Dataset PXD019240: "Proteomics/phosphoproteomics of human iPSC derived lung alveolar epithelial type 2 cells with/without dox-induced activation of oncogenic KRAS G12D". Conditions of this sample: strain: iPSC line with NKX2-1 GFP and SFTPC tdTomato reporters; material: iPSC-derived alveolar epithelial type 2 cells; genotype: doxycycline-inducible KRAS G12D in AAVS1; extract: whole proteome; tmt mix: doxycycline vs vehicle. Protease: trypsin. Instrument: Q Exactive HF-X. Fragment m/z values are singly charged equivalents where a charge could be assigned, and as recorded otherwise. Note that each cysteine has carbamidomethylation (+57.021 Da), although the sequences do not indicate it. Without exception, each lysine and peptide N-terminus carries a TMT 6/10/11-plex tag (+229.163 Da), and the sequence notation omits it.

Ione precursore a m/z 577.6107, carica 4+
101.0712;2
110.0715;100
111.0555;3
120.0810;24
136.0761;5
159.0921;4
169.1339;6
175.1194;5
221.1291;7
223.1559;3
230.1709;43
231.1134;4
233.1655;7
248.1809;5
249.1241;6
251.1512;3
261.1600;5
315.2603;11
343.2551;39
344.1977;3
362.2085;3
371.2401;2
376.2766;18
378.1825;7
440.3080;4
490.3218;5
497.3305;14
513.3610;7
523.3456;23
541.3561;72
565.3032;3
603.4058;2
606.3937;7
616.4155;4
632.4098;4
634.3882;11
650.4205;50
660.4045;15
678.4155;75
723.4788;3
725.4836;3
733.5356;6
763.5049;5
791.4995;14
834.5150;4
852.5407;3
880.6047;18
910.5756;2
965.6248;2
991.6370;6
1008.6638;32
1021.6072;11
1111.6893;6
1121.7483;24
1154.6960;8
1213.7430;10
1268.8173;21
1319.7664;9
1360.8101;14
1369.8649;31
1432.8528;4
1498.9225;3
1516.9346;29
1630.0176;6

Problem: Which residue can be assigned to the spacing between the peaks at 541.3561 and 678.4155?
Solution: A residue mass of 137.0589, that of histidine (H), matches the observed gap of 137.0594.

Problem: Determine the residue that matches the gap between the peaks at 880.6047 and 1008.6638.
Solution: Measured gap 128.0591 versus residue mass 128.0586: a match to glutamine (Q).

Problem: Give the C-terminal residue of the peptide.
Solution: K (lysine).

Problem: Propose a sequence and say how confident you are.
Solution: IPTHLFTFIQFKK (prob. 0.99)

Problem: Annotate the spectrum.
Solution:
376.28	y1
733.54	y2
880.60	y3
1008.66	y4
1121.75	y5
1268.82	y6
1369.86	y7
1516.93	y8
1630.02	y9
343.26	b1
440.31	b2
541.36	b3
678.42	b4
791.50	b5
991.64	y4-17
1498.92	y8-18
523.35	b3-18
660.40	b4-18
1021.61	b7-18
315.26	a1
513.36	a3
650.42	a4
763.50	a5
221.13	internal-FT-28
223.16	internal-HL-28
231.11	internal-FT-18
233.17	internal-LF-28
249.12	internal-FT
251.15	internal-HL
261.16	internal-LF
344.20	internal-LFT-18
362.21	internal-LFT
101.07	Q immonium
110.07	H immonium
120.08	F immonium
230.17	tag ion

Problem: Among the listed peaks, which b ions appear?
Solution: b1, b2, b3, b4 and b5.

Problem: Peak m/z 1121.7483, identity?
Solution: The peak at m/z 1121.7483 is the ion y5, which here means the last 5 residues (IQFKK), charge 1+.

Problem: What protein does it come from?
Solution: RNA-binding protein RO60 (RO60, P10155), residues 121 to 133.